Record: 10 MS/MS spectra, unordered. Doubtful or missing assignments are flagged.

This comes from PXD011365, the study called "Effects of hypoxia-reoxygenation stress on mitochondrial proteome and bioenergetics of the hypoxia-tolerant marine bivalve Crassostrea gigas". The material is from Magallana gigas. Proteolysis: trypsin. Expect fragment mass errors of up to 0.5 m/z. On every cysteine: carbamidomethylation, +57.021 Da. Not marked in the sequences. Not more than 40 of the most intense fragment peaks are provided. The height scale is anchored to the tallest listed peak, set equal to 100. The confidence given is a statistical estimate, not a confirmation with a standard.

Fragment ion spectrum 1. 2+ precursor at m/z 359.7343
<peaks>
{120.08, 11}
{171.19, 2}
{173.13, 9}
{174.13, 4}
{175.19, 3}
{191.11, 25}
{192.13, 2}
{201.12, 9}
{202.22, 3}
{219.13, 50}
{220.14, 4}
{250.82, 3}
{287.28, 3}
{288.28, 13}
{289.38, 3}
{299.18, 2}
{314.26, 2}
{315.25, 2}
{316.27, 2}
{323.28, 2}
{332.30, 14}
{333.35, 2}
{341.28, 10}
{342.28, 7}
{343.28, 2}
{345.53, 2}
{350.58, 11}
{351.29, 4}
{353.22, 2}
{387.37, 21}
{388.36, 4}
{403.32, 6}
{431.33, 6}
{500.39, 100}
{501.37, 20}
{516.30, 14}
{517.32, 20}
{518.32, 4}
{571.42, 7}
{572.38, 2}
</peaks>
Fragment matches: none
Leading candidate: not identified
Precursor neutral mass: 717.454 Da

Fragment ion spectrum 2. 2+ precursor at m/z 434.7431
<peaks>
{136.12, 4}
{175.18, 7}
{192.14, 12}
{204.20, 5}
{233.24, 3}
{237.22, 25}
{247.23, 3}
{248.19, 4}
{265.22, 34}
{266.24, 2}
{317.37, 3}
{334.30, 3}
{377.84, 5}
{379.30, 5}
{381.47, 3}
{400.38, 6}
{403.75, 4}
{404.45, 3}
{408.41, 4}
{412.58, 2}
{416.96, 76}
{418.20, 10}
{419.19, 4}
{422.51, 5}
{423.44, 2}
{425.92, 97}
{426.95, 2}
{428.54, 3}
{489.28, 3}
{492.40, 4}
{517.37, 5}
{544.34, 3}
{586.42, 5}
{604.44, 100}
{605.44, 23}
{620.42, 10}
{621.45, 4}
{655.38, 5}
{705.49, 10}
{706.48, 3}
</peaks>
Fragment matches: [(204.20, "y2"), (317.37, "y3"), (517.37, "y5"), (604.44, "y6"), (705.49, "y7"), (265.22, "b2"), (586.42, "y6-18"), (247.23, "b2-18"), (334.30, "b3-18"), (237.22, "a2"), (425.92, "p-18(2+)"), (605.44, "y6 isotope"), (706.48, "y7 isotope")]
Leading candidate: YTSSILGK
Match probability: 85%
Close rivals: n/a
Bond coverage: 5 of 7; Precursor neutral mass: 867.472 Da; Order not fixed by the main ion series: S4-I5, G7-K8

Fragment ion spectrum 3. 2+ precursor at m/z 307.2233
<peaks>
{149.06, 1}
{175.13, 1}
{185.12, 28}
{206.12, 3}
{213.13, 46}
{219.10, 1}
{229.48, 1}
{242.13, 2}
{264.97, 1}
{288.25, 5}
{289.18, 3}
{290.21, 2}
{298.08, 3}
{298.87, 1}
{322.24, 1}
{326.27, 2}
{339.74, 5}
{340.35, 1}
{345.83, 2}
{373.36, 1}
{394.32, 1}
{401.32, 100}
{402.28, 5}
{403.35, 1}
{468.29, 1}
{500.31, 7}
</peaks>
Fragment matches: none
Leading candidate: unidentified
Precursor neutral mass: 612.432 Da

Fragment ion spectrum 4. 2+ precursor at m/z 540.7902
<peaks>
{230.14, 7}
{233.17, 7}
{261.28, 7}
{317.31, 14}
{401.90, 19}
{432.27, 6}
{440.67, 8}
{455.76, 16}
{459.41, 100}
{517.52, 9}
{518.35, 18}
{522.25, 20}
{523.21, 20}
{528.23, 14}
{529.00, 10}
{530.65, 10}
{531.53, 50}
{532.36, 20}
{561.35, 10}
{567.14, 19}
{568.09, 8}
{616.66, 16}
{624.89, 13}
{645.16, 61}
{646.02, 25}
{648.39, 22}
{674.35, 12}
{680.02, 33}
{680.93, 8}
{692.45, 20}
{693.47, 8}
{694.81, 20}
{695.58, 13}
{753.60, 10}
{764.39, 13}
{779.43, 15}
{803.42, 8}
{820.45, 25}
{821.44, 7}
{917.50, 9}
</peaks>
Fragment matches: [(317.31, "y3"), (432.27, "y4"), (692.45, "y6"), (820.45, "y7"), (917.50, "y8"), (459.41, "y8(2+)"), (261.28, "b2"), (764.39, "b6"), (674.35, "y6-18"), (518.35, "b4-18"), (233.17, "a2"), (803.42, "b7-18 or y7-17"), (531.53, "p-18(2+)"), (693.47, "y6 isotope")]
Leading candidate: YPQFLDGIK
Match probability: 90%
Close rivals: n/a
Bond coverage: 5 of 8; Taxon: Magallana gigas; Precursor neutral mass: 1079.566 Da; Order not fixed by the main ion series: F4-L5, G7-K9

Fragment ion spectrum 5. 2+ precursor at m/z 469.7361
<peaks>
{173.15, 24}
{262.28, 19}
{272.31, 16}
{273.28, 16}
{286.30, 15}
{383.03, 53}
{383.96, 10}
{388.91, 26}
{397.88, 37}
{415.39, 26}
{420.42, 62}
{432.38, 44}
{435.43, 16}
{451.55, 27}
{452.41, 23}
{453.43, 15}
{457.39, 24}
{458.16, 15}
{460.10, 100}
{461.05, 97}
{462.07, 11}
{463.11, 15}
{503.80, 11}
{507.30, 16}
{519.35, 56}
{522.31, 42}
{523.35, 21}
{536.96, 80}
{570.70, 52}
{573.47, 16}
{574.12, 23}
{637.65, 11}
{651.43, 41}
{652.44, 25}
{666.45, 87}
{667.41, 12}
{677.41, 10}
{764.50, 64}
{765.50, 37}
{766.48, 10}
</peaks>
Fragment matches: [(262.28, "y2"), (432.38, "y4"), (519.35, "y5"), (666.45, "y6"), (397.88, "y7(2+)"), (273.28, "b3"), (420.42, "b4"), (507.30, "b5"), (677.41, "b7"), (764.50, "b8"), (415.39, "y4-17"), (667.41, "y6 isotope"), (765.50, "b8 isotope")]
Leading candidate: SGQFSGLSR
Match probability: 80%
Close rivals: n/a
Precursor neutral mass: 937.458 Da

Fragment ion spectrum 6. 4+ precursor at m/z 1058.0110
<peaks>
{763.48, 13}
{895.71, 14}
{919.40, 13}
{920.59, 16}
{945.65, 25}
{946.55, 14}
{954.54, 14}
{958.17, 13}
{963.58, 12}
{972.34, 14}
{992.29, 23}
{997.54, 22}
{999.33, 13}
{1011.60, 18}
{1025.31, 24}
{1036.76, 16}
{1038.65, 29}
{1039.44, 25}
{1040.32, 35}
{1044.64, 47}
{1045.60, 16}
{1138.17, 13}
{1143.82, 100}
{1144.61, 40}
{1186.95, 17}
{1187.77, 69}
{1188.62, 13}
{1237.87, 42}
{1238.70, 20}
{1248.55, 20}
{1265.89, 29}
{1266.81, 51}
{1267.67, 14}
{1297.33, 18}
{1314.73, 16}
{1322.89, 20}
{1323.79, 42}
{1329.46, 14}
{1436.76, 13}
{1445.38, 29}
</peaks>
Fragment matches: none
Leading candidate: unassigned
Precursor neutral mass: 4228.015 Da

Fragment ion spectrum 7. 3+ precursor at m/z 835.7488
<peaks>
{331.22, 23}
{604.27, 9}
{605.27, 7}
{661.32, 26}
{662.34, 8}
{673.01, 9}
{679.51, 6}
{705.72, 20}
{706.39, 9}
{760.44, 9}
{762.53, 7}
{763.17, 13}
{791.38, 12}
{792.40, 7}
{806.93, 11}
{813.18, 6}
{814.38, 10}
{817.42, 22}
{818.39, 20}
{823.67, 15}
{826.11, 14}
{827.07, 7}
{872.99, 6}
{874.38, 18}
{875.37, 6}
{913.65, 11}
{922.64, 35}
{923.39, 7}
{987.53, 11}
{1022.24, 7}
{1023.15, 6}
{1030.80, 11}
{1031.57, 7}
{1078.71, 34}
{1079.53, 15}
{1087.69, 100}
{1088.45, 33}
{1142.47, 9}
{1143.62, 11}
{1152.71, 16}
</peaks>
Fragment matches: none
Leading candidate: unassigned
Precursor neutral mass: 2504.225 Da

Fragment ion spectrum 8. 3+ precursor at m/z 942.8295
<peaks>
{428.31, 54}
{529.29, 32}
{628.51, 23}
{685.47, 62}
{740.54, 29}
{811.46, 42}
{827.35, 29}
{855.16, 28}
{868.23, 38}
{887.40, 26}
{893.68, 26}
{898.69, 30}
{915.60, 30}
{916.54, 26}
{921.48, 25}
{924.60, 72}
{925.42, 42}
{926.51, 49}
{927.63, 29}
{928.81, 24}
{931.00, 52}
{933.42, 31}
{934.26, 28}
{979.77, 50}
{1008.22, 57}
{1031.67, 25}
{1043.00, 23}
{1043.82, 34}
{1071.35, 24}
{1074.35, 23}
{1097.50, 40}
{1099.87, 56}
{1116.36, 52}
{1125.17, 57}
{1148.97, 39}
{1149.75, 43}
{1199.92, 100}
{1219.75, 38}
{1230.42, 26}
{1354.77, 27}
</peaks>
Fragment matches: none
Leading candidate: no reliable match
Precursor neutral mass: 2825.467 Da

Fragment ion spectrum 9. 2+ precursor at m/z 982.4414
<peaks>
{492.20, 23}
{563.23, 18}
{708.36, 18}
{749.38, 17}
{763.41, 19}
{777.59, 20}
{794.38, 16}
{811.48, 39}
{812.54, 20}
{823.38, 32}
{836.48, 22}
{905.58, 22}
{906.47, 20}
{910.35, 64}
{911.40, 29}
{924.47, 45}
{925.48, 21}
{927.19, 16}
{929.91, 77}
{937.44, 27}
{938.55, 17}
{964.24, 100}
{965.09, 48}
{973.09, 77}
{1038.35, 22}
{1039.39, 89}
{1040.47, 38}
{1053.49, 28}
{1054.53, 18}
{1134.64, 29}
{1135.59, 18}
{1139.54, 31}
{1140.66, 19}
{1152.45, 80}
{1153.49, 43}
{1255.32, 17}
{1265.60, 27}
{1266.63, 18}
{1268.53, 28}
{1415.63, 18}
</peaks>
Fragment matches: none
Leading candidate: unknown
Precursor neutral mass: 1962.868 Da

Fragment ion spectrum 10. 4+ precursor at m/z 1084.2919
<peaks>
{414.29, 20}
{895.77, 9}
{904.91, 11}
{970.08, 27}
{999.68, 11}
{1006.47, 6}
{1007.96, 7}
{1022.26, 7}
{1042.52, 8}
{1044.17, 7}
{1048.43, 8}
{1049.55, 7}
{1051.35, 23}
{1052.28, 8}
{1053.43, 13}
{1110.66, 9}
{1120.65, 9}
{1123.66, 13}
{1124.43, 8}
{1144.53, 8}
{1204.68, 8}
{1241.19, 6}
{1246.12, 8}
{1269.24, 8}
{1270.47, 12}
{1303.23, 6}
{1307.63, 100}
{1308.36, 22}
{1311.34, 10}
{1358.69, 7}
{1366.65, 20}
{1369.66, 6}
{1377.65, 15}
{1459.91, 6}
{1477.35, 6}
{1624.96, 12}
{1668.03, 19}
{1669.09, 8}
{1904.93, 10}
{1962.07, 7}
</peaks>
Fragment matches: none
Leading candidate: not identified
Precursor neutral mass: 4333.138 Da